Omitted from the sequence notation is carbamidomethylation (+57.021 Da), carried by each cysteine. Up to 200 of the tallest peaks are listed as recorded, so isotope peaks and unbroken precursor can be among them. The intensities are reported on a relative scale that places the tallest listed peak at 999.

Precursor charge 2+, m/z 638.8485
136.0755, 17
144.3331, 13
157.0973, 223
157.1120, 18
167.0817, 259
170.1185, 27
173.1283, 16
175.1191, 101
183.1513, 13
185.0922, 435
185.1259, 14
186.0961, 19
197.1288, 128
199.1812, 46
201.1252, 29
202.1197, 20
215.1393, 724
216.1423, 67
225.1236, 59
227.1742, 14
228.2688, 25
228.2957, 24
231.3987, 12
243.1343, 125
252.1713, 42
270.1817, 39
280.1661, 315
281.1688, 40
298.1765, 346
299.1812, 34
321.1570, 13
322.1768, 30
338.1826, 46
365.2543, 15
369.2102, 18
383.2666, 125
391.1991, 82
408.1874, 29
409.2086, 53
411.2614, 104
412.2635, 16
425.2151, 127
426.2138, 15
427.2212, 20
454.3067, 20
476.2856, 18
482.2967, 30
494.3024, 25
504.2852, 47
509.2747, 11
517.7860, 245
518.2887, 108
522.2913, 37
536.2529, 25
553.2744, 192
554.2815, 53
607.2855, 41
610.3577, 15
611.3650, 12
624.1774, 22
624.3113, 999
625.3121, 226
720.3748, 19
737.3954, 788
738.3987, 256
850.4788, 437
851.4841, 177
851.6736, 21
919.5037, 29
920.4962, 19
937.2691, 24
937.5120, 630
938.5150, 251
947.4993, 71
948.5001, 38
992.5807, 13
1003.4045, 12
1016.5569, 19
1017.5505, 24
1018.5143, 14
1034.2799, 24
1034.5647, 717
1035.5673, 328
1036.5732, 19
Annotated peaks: 136.0755 [imm(Y)], 157.0973 [int. PS-CO], 167.0817 [int. PS-H2O], 173.1283 [int. SL-CO], 175.1191 [y1], 185.0922 [int. PS], 186.0961 [int. PS+i], 199.1812 [int. LI-CO], 201.1252 [int. SL], 215.1393 [a2], 216.1423 [a2+i], 225.1236 [b2-H2O], 227.1742 [int. LI], 243.1343 [b2], 280.1661 [int. LPS-H2O], 281.1688 [int. LPS-H2O+i], 298.1765 [int. LPS], 299.1812 [int. LPS+i], 321.1570 [y2-NH3], 322.1768 [b3-H2O], 338.1826 [y2], 408.1874 [y3-NH3], 409.2086 [b4-H2O], 411.2614 [int. LPSL], 412.2635 [int. LPSL+i], 425.2151 [y3], 427.2212 [b4], 482.2967 [int. PSLIA], 509.2747 [y9-NH3^2], 517.7860 [y9^2], 518.2887 [y9^2+i], 522.2913 [b5-H2O], 536.2529 [y4-NH3], 553.2744 [y4], 554.2815 [y4+i], 607.2855 [y5-NH3], 610.3577 [int. PSLIAQ], 611.3650 [int. PSLIAQ+i], 624.3113 [y5], 625.3121 [y5+i], 720.3748 [y6-NH3], 737.3954 [y6], 738.3987 [y6+i], 850.4788 [y7], 851.4841 [y7+i], 919.5037 [y8-H2O], 937.5120 [y8], 938.5150 [y8+i], 1016.5569 [y9-H2O], 1034.5647 [y9], 1035.5673 [y9+i], 1036.5732 [y9+2i]
Sequence: ELPSLIAQSYR 0.99
Molecular formula: C57H93N15O18; Calculated mass: 1275.6823 Da; Error: +0.1 ppm; Intensity explained: 90%; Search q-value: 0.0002; Neutral mass: 1275.682 Da

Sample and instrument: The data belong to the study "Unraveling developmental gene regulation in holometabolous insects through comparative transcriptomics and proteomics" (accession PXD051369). Sample source (organism): Bombyx mori. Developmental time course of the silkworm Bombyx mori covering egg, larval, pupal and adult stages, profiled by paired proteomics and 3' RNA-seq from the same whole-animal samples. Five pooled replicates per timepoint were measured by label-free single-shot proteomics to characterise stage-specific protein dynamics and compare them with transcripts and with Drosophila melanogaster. Experimental condition: material: whole animal; time: egg, freshly laid (white); stage: egg. Peptides were produced with trypsin as the protease. Instrument: Orbitrap Exploris 480; fragmentation: HCD.